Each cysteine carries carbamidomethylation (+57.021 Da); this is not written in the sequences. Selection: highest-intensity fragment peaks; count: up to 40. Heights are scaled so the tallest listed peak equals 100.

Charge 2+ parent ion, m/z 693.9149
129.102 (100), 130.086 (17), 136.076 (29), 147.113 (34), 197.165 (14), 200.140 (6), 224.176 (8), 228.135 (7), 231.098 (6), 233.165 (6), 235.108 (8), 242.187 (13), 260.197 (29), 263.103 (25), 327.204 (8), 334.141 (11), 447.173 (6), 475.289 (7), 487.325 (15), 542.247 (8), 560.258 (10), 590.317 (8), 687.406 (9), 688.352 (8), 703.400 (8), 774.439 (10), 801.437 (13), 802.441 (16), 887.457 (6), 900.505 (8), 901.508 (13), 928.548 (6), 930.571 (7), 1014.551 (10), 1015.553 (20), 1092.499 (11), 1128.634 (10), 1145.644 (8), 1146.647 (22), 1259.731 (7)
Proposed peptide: KLSETELVNILK
Conf.: 99%
Mods: none; Molecular formula: C62H111N15O20; Theoretical neutral mass: 1385.8130 Da; Matched intensity: 49%; Backbone bonds with an ion: 7 of 11; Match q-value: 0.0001; Protein: Lipoprotein (HMPREF0397_0384, D5RAZ9); Location: 139-150; Order not fixed by the main ion series: K1-L2, S3-E6
Fragment matches: y1-H2O at 129.102 | y1-NH3 at 130.086 | y1 at 147.113 | b2-H2O at 224.176 | b2 at 242.187 | y2 at 260.197 | internal LVN at 327.204 | internal SETE at 447.173 | y4 at 487.325 | b6 at 688.352 | b7 at 801.437 | b8 at 900.505 | b9 at 1014.551 | y10 at 1145.644

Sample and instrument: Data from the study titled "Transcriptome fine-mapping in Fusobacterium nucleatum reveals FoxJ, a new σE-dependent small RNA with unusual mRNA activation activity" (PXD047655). Source organism: Fusobacterium nucleatum subsp. nucleatum ATCC 23726. Sample details: strain: ATCC 23726; material: cells; genome: NZ_CP028109.1. Proteins were proteolysed with trypsin. Spectra from Orbitrap Fusion, fragmentation method HCD.